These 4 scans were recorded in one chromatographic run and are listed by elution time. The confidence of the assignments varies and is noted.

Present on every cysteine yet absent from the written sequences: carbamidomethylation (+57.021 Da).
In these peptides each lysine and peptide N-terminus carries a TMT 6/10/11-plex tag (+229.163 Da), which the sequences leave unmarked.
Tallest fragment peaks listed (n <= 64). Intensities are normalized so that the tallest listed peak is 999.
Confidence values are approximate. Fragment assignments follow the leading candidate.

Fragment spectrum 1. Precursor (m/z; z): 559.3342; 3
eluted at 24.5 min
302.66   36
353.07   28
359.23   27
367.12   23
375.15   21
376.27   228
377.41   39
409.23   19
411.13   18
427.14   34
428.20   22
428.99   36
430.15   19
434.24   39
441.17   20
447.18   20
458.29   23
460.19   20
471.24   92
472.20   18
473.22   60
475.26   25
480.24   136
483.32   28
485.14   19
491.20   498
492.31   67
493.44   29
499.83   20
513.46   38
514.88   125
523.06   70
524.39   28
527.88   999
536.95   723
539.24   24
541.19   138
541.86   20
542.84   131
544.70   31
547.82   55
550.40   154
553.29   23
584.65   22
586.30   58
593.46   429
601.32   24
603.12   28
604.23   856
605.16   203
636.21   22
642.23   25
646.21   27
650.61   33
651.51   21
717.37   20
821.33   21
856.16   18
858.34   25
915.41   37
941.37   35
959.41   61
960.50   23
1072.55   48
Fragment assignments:
376.27	y1
377.41	y1 M+1
471.24	b6-18^2 or y6-18^2
480.24	y6^2 or b6^2
527.88	b7-18^2
536.95	b7^2
604.23	y3
605.16	y3 M+1
1072.55	b7
First choice: FWGPLELVEK 50%

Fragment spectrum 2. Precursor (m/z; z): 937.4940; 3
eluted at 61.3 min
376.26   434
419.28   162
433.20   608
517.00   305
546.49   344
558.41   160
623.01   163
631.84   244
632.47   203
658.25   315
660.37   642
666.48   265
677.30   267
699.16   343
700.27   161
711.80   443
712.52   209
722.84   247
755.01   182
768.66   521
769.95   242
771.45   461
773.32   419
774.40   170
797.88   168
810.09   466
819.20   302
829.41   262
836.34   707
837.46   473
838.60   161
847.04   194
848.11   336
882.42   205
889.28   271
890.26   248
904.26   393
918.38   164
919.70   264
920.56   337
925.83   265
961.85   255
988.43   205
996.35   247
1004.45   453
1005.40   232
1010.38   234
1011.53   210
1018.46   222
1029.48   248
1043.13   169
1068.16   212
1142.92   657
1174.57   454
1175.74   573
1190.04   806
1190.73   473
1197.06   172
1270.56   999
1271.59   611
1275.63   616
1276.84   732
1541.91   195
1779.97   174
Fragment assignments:
419.28	y3
517.00	b7^2
631.84	b9^2
677.30	y5
711.80	b10^2
768.66	b11^2
810.09	b12-18^2
819.20	b12^2
836.34	b5
837.46	b5 M+1
904.26	b14^2
961.85	b15^2
988.43	y17^2
1004.45	y8
1005.40	y8 M+1
1018.46	b16^2
1174.57	y10
1197.06	b19^2
1275.63	y11
First choice: LQVEHPVTECITGLDLVQ(+0.98)EMIR 90%

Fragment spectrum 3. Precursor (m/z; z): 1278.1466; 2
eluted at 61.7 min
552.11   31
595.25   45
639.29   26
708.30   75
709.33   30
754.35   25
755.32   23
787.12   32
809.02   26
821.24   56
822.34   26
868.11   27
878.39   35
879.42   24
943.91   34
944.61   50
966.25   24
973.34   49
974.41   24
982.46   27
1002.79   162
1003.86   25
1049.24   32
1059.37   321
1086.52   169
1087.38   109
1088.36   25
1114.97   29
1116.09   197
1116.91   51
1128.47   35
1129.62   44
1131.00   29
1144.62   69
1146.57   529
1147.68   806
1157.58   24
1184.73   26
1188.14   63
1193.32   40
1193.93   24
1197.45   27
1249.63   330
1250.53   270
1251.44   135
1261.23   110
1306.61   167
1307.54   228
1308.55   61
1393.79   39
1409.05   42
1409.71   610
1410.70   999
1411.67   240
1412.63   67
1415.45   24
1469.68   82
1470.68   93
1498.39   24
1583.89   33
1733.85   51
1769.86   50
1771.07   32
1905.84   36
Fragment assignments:
973.34	b7
974.41	b7 M+1
1086.52	b8
1087.38	b8 M+1
1128.47	y11-18
1146.57	y11
1249.63	b9
1250.53	b9 M+1
1306.61	y12
1409.71	b10
1469.68	y13
1470.68	y13 M+1
First choice: EGILSDEIYCPPETAVLLGSY 90%

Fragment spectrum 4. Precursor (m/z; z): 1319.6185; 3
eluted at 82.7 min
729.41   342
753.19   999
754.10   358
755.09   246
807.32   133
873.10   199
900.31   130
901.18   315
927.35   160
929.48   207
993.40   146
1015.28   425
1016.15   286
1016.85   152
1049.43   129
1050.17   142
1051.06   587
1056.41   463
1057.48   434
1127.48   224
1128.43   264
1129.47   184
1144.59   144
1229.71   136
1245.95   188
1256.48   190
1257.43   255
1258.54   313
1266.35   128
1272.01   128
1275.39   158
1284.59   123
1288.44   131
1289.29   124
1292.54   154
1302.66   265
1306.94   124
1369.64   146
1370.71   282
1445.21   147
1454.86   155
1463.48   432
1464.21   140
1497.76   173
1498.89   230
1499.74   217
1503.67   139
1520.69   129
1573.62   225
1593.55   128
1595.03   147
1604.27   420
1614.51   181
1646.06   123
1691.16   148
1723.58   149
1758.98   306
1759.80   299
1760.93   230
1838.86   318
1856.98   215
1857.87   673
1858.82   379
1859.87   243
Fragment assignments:
729.41	b5
753.19	y6
754.10	y6 M+1
900.31	y7
927.35	b7
1015.28	y8
1016.15	y8 M+1
1056.41	b8
1127.48	b9
1128.43	y9
1129.47	y9 M+1
1229.71	y10
1256.48	b10
1369.64	b11
1497.76	b12
1838.86	b15-18
1856.98	b15
1857.87	y17
1858.82	y17 M+1
First choice: SLGQNPTEAELQDMINEVDADGNGTIDFPEFLTM(+15.99) 90%

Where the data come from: Sample from Homo sapiens. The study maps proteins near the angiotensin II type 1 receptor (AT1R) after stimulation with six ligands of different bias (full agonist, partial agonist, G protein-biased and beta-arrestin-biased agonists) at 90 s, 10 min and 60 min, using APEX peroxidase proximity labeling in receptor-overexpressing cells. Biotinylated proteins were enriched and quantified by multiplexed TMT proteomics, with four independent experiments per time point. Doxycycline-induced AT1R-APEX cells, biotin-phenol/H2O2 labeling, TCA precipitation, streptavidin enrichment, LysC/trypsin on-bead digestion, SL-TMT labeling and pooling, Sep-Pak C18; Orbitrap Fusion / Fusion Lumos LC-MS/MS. Conditions of this sample: material: cells (streptavidin-enriched proximity-labeled proteins); genotype: doxycycline-inducible AT1R-APEX overexpression; extract: biotin-streptavidin enrichment; method: TMT multiplexed labeling, Orbitrap. The digest was prepared with trypsin. Ions fragmented via CID. The fragment scans are low resolution (about ±0.5 m/z).